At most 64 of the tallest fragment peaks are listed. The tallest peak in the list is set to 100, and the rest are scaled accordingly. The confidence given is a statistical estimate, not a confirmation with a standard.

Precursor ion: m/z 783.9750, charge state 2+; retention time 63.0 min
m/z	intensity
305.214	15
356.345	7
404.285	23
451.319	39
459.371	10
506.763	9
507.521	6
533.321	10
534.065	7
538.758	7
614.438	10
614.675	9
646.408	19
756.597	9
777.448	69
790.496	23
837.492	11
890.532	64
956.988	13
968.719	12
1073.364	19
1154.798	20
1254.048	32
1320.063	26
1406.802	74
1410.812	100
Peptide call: [TMTpro]-VELMLPEK[TMTpro], probability 0.99
PTMs: a TMTpro tag on the N-terminus and a TMTpro tag on K8; Elemental formula: C59[13C]14H125N11[15N]4O19S; Precursor error: +0.4 ppm; Share of listed intensity explained: 41%; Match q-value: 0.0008; Protein match: Mitochondrial pyruvate carrier 2 (MPC2, O95563); Residues: 20-27; Taxon: Homo sapiens; Neutral mass: 1565.935 Da; Stretches of unproven order: P6-E7
Interpreted peaks: cleaved tag at 305.214 | b1 at 404.285 | y1 at 451.319 | b2 at 533.321 | b3 at 646.408 | b4 at 777.448 | y4 at 790.496 | b5 at 890.532

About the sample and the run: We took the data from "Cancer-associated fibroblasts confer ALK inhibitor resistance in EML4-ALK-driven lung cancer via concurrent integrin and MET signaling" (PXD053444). Organism(s): Homo sapiens. The sample: run type: fraction series; extract: whole proteome (no phospho-enrichment); tmt channels: vehicle (DMSO) or ALK inhibitor (AL1), monoculture or coculture with fibroblasts, 4 replicates each; fraction: 18. Protease: trypsin. The measurements were made on Q Exactive.